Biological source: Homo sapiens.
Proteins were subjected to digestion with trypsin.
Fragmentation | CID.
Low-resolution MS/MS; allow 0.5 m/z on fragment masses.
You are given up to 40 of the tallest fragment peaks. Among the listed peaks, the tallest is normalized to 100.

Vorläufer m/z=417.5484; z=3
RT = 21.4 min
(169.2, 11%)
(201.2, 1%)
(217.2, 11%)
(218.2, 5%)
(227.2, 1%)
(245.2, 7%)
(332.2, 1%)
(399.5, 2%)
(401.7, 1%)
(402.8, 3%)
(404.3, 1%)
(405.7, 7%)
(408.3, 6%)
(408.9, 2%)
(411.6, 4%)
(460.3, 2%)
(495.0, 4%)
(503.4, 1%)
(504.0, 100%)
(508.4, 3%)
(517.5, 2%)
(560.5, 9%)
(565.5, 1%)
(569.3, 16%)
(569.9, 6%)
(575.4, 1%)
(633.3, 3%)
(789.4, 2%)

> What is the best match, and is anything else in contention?
LMSDKTDLEAK
Assignment confidence: confident, 99%
Runners-up: none found

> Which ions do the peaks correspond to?
402.8 [y7++], 504.0 [y9++], 569.3 [y10++], 245.2 [b2], 495.0 [y9-H2O++], 560.5 [y10-H2O++], 508.4 [b9-H2O++], 217.2 [a2]

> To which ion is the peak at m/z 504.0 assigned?
Assignment for m/z 504.0: y9++, i.e. the last 9 residues (SDKTDLEAK), charge 2+.

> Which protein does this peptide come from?
Mannosyl-oligosaccharide 1,2-alpha-mannosidase IA (MAN1A1, P33908), residues 424 to 434.

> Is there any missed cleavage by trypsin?
The number of missed sites is 1: after K5.